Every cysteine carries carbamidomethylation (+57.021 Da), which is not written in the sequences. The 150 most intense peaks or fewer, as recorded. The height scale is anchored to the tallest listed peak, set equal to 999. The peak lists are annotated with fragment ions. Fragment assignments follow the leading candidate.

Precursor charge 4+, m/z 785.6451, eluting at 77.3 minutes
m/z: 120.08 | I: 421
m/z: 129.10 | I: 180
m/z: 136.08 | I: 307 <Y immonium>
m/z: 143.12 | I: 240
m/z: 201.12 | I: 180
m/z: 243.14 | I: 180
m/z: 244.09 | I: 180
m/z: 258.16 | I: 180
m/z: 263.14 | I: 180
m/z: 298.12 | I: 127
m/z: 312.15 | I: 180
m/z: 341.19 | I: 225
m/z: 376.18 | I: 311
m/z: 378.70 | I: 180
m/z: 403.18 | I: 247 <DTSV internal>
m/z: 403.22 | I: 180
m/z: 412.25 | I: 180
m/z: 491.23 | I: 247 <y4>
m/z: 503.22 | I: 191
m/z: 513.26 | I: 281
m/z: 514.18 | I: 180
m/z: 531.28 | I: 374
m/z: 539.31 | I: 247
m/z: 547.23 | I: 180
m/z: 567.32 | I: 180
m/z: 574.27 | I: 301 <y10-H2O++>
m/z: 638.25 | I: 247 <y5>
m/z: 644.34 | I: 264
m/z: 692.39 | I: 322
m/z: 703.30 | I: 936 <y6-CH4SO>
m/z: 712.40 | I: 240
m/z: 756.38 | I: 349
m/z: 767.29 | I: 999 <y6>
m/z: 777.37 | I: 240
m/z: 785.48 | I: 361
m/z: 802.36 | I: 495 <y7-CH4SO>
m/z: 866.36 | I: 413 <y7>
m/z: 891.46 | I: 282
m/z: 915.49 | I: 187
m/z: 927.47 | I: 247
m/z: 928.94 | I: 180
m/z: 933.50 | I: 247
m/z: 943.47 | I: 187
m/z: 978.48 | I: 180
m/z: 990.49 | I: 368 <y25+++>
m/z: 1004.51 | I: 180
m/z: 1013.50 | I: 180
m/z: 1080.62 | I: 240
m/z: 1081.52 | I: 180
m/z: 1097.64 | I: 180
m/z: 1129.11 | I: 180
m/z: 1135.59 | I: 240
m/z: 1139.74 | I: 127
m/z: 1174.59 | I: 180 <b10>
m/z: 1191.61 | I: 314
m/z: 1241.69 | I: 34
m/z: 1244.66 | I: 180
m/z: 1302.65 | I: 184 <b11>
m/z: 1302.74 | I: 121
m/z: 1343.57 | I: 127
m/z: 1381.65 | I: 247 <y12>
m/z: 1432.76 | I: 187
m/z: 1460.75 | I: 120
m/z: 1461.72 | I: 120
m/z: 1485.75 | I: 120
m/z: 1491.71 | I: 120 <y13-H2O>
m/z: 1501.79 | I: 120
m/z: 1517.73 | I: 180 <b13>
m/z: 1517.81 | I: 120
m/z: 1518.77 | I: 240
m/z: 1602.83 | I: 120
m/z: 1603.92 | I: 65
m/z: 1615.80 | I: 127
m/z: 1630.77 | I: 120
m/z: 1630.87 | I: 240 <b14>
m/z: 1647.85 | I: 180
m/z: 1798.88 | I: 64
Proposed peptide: AVYEAELRELQSQIKDTSVIVEM(ox)DNSR (strong)
Mods: oxidation on M23 | Elemental formula: C132H219N37O49S | Calculated monoisotopic mass: 3138.5503 Da | Explained intensity: 32% | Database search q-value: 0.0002 | Precursor neutral mass: 3138.551 Da

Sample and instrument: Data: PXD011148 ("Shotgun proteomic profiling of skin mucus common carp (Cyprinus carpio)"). Source species: Cyprinus carpio. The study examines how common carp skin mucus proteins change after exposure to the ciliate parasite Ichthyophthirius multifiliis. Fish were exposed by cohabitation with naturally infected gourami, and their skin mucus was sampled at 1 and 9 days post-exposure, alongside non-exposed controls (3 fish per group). The protein sample was treated with trypsin for digestion. Measurements were performed with TripleTOF 5600 as the instrument.